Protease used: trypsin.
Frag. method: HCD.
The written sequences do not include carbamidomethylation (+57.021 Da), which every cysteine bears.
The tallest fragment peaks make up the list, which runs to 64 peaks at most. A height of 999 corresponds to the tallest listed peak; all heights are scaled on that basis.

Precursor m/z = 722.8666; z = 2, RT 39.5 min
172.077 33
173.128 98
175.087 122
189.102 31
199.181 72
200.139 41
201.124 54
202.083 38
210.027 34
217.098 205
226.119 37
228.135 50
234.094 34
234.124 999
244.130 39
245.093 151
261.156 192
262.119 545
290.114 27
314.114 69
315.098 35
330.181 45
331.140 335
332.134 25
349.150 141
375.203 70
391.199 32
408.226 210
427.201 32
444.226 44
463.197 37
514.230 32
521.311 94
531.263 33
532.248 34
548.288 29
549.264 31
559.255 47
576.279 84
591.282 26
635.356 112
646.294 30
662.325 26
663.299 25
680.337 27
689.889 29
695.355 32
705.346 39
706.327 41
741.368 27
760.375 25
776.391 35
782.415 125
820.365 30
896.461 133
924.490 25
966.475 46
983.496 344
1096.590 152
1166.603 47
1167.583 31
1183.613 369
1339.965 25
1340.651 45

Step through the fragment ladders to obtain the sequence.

With m/z 722.8666 and charge 2+, the precursor has a neutral mass of 1443.719 Da.

The y series goes from the C-terminus, and its starting value is water plus a proton (19.018):
y2 261.156: +242.138 = a gap that may be E + L/I, or K + N (this step gives no order)
y3 408.226: +147.070 = F
y4 521.311: +113.085 = L/I
y5 635.356: +114.045 = N
y6 782.415: +147.059 = F
y7 896.461: +114.046 = N
y8 983.496: +87.035 = S
y9 1096.590: +113.094 = L/I
y10 1183.613: +87.023 = S
Subtracting the last y ion from MH+: 261.11 = a gap that may be F + N (this step gives no order)

Series: b; read from: N-terminus; start: a proton (1.007):
b2 262.119: +261.112 = a gap that may be F + N (this step gives no order)
b3 349.150: +87.031 = S
b5 549.264: +200.114 = a gap that may be L/I + S, or T + V (this step gives no order)
b6 663.299: +114.035 = N

Sequence with mass gaps: [261.112 Da]SLSNFNLF[242.138 Da]. Read L as L or I.

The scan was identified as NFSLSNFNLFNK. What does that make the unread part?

NF weighs 261.111, for the gap of 261.112.
NK weighs 242.138, for the gap of 242.138.
Peptide mass: 1443.715 Da (calculated).

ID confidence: 99%
Peak labels:
int SL-CO	173.128
int NL-CO	200.139
int SL	201.124
int SN	202.083
int NL	228.135
a2+	234.124
y2-NH3+	244.130
b2-NH3+	245.093
y2+	261.156
b2+	262.119
b3-H2O+	331.140
b3+	349.150
int FNL	375.203
y3-NH3+	391.199
y3+	408.226
b4-H2O+	444.226
int SNFN	463.197
y4+	521.311
b5-H2O+	531.263
b5-NH3+	532.248
b5+	549.264
y5+	635.356
b6-NH3+	646.294
b6+	663.299
y6+	782.415
y7+	896.461
y8-NH3+	966.475
y8+	983.496
y9+	1096.590
y10-NH3+	1166.603
y10+	1183.613